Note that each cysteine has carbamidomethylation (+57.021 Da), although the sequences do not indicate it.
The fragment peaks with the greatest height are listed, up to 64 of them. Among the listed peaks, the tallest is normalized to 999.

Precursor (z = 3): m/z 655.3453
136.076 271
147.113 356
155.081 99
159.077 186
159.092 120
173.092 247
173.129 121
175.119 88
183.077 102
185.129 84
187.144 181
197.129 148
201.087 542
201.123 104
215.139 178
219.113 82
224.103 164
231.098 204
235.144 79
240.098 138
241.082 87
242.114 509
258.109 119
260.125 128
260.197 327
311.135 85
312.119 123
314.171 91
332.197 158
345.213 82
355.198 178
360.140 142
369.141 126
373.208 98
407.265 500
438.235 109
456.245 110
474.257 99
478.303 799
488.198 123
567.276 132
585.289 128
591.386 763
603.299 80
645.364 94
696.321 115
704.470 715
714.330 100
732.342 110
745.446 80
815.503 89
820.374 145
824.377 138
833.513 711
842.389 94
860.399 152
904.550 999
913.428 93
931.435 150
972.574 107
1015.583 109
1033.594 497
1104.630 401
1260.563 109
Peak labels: 147.11 y1 +K; 260.20 y2 +L; 407.27 y3 +F; 478.30 y4 +A; 591.39 y5 +L; 704.47 y6 +L; 833.51 y7 +E; 904.55 y8 +A; 1033.59 y9 +E; 1104.63 y10 +A; 159.08 b2 +AS; 260.13 b3 +T; 373.21 b4 +L; 474.26 b5 +T; 603.30 b6 +E; 732.34 b7 +E; 860.40 b8 +Q; 931.44 b9 +A; 1260.56 b12 +EAE; 815.50 y7-H2O; 1015.58 y9-H2O; 242.11 b3-H2O; 355.20 b4-H2O; 456.25 b5-H2O; 585.29 b6-H2O; 714.33 b7-H2O; 842.39 b8-H2O; 913.43 b9-H2O; 345.21 a4; 173.09 internal AE-CO; 183.08 internal AE-H2O; 185.13 internal LA; 187.14 internal TL-CO; 197.13 internal TL-H2O; 201.09 internal AE; 215.14 internal TL; 219.11 internal AF; 231.10 internal TE; 240.10 internal EQ-H2O; 258.11 internal EQ; 314.17 internal AEL; 332.20 internal LAF; 360.14 internal TEE; 488.20 internal TEEQ
Putative peptide: ASTLTEEQAEAELLAFLK
Confidence: 99%
Mods: none
Share of listed intensity explained: 82%
From protein: Oligoribonuclease (orn, Q0K883)
Organism: Cupriavidus necator

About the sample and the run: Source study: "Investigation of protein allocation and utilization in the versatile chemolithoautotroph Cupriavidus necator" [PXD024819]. Sample organism: Cupriavidus necator H16. Recorded for this sample: strain: H16 (DSM 428); genome: GCA_000009285.2; material: whole cells; setting: chemostat steady state; medium: minimal medium, ammonium limitation (fructose carbon source); dilution rate: 0.20 per hour. The proteins were cleaved with trypsin. Which instrument and fragmentation? Q Exactive HF and HCD.